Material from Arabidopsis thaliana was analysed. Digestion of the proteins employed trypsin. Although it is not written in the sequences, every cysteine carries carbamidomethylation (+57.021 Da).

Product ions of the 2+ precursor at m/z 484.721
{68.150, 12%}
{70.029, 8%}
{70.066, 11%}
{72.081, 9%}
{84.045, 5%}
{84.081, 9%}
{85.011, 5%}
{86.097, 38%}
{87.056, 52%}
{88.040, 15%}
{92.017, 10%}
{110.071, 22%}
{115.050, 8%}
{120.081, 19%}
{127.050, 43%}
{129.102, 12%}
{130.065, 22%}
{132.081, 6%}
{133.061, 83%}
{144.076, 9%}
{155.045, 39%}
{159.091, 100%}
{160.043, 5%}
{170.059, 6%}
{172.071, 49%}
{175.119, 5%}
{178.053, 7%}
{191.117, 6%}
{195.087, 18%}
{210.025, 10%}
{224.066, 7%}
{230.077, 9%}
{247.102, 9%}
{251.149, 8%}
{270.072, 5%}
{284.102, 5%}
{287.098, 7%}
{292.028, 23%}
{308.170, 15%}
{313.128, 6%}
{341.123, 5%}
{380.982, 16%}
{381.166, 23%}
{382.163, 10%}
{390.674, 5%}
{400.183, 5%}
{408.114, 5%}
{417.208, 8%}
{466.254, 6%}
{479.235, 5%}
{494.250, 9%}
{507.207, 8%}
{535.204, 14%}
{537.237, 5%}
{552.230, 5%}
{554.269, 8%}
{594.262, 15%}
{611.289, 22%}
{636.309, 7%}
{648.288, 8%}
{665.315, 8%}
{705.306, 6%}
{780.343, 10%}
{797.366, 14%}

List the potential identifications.
GNWGHIGNN, 0.99

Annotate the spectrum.
159.091 = imm(W); 133.061 = y1; 87.056 = imm(N); 172.071 = b2; 155.045 = b2-NH3; 86.097 = imm(L/I); 381.166 = WGH internal; 611.289 = y6; 110.071 = imm(H); 195.087 = GH internal; 308.170 = GHI internal; 594.262 = y6-NH3; 535.204 = b5-NH3; 797.366 = y7; 780.343 = y7-NH3; 144.076 = a2; 247.102 = y2; 230.077 = y2-NH3; 494.250 = WGHI internal; 417.208 = y4; 665.315 = b6; 251.149 = HI internal; 648.288 = b6-NH3; 115.050 = y1-H2O; 554.269 = y5; 287.098 = y3-NH3; 705.306 = b7-NH3; 400.183 = y4-NH3; 552.230 = b5; 341.123 = b3-NH3; 390.674 = y7-NH3^2+; 537.237 = y5-NH3